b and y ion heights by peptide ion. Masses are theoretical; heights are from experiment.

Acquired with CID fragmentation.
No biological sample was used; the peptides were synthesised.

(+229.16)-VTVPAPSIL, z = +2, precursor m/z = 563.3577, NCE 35
429.271	79	y4
430.286	14	b2
529.355	41	b3
597.361	41	y6
696.429	7	y7
697.445	100	b5
881.529	10	b7

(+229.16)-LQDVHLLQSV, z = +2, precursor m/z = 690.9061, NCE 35
333.177	4	y3
343.254	1	b1
398.240	3	y7 2+
411.737	35	b5 2+
446.261	2	y4
468.279	49	b6 2+
471.313	2	b2
524.821	44	b7 2+
559.345	3	y5
586.340	50	b3
588.851	100	b8 2+
632.367	45	b9 2+
685.408	1	b4
696.404	2	y6
795.472	18	y7
822.467	18	b5
935.551	24	b6
1048.635	25	b7

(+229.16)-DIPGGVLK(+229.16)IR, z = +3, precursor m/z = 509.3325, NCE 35
175.119	12	y1
288.203	3	y2
345.197	36	b1
379.776	4	y4 2+
429.310	4	y5 2+
457.821	7	y6 2+
458.281	28	b2
486.332	5	y7 2+
534.858	45	y8 2+
591.400	100	y9 2+
612.355	5	b4
619.897	91	b8 2+
645.461	4	y3
669.377	24	b5
676.439	59	b9 2+
758.545	4	y4
768.445	18	b6
881.529	3	b7
914.635	3	y6
971.656	3	y7
1068.709	5	y8

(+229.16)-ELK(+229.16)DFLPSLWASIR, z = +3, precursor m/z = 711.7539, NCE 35
359.213	4	b1
375.235	1	y3
415.281	4	b3 2+
446.272	3	y4
465.264	2	y8 2+
472.794	100	b4 2+
546.329	32	b5 2+
602.871	53	b6 2+
632.352	8	y5
651.397	4	b7 2+
652.854	1	y11 2+
694.913	7	b8 2+
745.436	4	y6
751.455	10	b9 2+
831.482	3	y12 2+
832.468	7	y7
844.495	7	b10 2+
880.013	8	b11 2+
888.024	10	y13 2+
923.529	7	b12 2+
929.520	50	y8
944.582	2	b4
980.071	5	b13 2+
1042.604	5	y9
1091.650	2	b5
1189.673	23	y10
1204.734	5	b6
1304.700	2	y11

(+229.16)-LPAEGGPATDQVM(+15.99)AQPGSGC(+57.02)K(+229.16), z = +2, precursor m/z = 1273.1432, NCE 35
376.276	1	y1
511.344	2	b3
536.306	2	y2
593.328	6	y3
640.387	10	b4
680.360	5	y4
697.408	3	b5
737.381	3	y5
754.430	6	b6
834.434	100	y6
922.520	4	b8
924.943	1	y16 2+
962.493	8	y7
1023.567	6	b9
1033.530	12	y8
1102.020	23	y20 2+
1138.594	39	b10
1180.565	9	y9
1365.721	13	b12
1407.692	15	y11
1512.757	5	b13
1522.719	4	y12
1583.794	4	b14
1623.767	3	y13
1694.804	1	y14
1711.852	26	b15
1791.857	3	y15
1848.878	2	y16
1905.900	5	y17
1952.958	1	b18

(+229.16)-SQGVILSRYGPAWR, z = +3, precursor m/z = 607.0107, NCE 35
175.119	5	y1
265.148	2	y4 2+
317.202	5	b1
361.198	4	y2
432.235	2	y3
445.261	7	b2
453.241	5	y7 2+
496.757	5	y8 2+
502.282	35	b3
529.288	14	y4
535.830	22	b8 2+
553.299	6	y9 2+
586.310	35	y5
617.361	6	b9 2+
645.872	25	b10 2+
659.375	2	y11 2+
687.886	8	y12 2+
694.398	6	b11 2+
714.435	48	b5
729.917	100	b12 2+
749.373	42	y6
751.915	11	y13 2+
822.957	82	b13 2+
827.519	14	b6
914.551	5	b7
1070.652	1	b8
1458.827	1	b12